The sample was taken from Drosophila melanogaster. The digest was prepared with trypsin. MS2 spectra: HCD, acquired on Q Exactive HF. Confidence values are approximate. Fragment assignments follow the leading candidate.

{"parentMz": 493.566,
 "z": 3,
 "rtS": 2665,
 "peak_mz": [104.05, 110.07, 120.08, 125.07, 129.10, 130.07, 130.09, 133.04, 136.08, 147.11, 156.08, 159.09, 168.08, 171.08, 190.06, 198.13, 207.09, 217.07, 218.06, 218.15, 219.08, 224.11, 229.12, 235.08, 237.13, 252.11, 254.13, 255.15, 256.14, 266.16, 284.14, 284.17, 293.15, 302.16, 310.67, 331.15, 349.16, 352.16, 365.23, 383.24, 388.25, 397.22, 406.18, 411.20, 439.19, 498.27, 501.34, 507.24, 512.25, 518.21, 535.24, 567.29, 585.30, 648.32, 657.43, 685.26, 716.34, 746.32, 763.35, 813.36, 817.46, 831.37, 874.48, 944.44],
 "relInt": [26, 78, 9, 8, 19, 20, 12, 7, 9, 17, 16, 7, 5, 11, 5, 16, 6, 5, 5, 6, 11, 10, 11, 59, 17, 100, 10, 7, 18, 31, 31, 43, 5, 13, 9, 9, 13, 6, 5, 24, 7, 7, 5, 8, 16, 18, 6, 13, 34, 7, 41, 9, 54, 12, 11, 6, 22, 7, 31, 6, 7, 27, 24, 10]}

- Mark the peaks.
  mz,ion
147.11,y1+
284.17,y2+
383.24,y3+
498.27,y4+
585.30,y5+
293.15,y5++
716.34,y6+
831.37,y7+
944.44,y8+
252.11,b2+
349.16,b3+
535.24,b4+
648.32,b5+
763.35,b6+
129.10,y1-H2O+
130.09,y1-NH3+
266.16,y2-H2O+
365.23,y3-H2O+
567.29,y5-H2O+
813.36,y7-H2O+
235.08,b2-NH3+
331.15,b3-H2O+
518.21,b4-NH3+
746.32,b6-NH3+
224.11,a2+
507.24,a4+
219.08,int MS
229.12,int LD
237.13,int VH
256.14,int PW-CO
284.14,int PW
352.16,int DVH
397.22,int PWL
439.19,int SDVH
512.25,int PWLD
104.05,Imm-M
110.07,Imm-H
159.09,Imm-W

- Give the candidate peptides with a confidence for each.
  {"NHPWLDMSDVHK": 0.99}
Probably co-isolated: IGC[Carbamidomethyl]GVIGIAK, charge 2, m/z 494.29; its peaks: y2+ 218.15, y4+ 388.25, y5+ 501.34, y7+ 657.43, y8+ 817.46, y9+ 874.48